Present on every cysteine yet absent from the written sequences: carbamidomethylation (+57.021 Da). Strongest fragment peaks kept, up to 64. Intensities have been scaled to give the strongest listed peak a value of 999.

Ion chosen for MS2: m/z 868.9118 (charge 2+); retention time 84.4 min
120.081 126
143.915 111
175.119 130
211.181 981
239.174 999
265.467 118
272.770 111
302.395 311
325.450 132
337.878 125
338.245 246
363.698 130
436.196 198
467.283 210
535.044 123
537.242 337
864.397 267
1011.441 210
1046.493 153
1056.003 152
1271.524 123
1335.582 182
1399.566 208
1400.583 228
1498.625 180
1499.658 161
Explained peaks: 175.119: y(1) +R | 436.196: y(3) +CT | 537.242: y(4) +T | 864.397: y(7) +NNV | 1011.441: y(8) +M(ox) | 1399.566: y(11) +ECV | 1498.625: y(12) +V | 239.174: b(2) +(+26)-LV | 338.245: b(3) +V | 467.283: b(4) +E | 211.181: a(2)
Possible identities:
- (+26)-LVVECVM(ox)NNVTCTR: 85%
- none of these: 15%
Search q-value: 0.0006
Source protein: Fatty acid-binding protein 5 (FABP5, Q01469)
Residues: 116-129
Protein's organism: Homo sapiens
Measured neutral mass: 1735.809 Da
Order not shown by the fragments: L1-V2, C5-V6, N8-V10, C12-T13

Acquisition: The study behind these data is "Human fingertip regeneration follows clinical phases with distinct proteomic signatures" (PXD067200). Origin (species): Homo sapiens. The sample: material: wound fluid; clinical group: fingertip amputation wound; treatment: silicone finger cap. The protein sample was treated with trypsin for digestion. The measurements were made on Q Exactive HF.